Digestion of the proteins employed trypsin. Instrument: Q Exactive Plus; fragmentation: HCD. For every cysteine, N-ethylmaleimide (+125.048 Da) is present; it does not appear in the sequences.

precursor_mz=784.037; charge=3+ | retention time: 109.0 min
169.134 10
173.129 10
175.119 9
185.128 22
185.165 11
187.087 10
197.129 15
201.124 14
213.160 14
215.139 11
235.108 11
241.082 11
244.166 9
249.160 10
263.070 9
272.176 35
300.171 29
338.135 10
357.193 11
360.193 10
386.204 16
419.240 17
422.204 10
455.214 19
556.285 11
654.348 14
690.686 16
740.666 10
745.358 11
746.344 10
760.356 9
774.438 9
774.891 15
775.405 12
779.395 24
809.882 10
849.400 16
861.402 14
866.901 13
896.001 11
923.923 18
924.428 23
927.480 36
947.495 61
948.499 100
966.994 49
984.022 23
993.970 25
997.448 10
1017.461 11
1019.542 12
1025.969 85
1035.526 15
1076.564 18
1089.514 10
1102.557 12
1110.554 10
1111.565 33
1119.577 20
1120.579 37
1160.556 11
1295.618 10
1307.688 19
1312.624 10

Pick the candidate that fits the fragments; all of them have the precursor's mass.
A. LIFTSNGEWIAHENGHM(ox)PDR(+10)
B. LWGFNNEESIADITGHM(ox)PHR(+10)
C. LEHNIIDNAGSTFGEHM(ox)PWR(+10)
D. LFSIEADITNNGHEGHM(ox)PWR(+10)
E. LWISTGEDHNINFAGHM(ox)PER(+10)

The answer is B.

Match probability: 0.98
Interpreted peaks: 185.128 is y1, 419.240 is y3, 760.356 is y6, 1089.514 is y9, 1160.556 is y10, 745.358 is y13 2+, 809.882 is y14 2+, 866.901 is y15 2+, 923.923 is y16 2+, 1025.969 is y18 2+, 746.344 is y19 3+, 300.171 is b2, 357.193 is b3, 422.204 is y7-H2O 2+, 993.970 is y18-CH4SO 2+, 1017.461 is y18-NH3 2+, 272.176 is a2, 924.428 is y16 2+ iso1